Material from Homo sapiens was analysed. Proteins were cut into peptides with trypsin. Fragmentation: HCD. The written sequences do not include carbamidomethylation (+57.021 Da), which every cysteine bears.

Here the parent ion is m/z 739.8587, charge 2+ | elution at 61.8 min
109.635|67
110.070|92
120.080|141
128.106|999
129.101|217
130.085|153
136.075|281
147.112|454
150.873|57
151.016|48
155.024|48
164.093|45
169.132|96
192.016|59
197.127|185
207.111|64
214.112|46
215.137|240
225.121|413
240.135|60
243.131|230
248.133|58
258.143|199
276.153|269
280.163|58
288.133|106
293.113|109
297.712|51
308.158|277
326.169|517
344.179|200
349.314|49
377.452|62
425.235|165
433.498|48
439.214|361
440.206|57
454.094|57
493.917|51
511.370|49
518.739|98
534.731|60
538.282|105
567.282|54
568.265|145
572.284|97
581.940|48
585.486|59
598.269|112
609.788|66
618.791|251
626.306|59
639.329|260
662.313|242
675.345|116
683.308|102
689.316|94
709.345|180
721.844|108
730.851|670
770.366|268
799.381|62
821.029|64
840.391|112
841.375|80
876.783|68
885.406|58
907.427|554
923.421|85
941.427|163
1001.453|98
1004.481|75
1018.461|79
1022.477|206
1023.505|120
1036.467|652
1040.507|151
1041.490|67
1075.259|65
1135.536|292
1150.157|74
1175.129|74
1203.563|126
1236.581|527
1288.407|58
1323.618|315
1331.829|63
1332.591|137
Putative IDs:
1. (ac)-LSTVEHMTVYEK | confident
Elemental formula: C65H103N15O22S
Calculated mass: 1477.7123 Da
Precursor mass error: -6.4 ppm
Backbone bonds with an ion: 11 of 11
From protein: Glycerophosphocholine cholinephosphodiesterase ENPP6 (ENPP6, Q6UWR7)
Organism: Homo sapiens
Order not shown by the fragments: none
Labelled peaks:
110.070 H immonium
128.106 a1
129.101 y1-H2O
130.085 y1-NH3
136.075 Y immonium
147.112 y1
215.137 a2
225.121 b2-H2O
243.131 b2
258.143 y2-H2O
276.153 y2
293.113 internal-YE
326.169 b3-H2O
344.179 b3
425.235 b4-H2O
439.214 y3
518.739 y8++
538.282 y4
568.265 y9++
572.284 b5
609.788 y10-H2O++
618.791 y10++
639.329 y5
662.313 y11++
709.345 b6
730.851 parent-H2O++
770.366 y6
840.391 b7
907.427 y7
923.421 b8-H2O
941.427 b8
1018.461 y8-H2O
1036.467 y8
1040.507 b9
1135.536 y9
1203.563 b10
1236.581 y10
1323.618 y11
1332.591 b11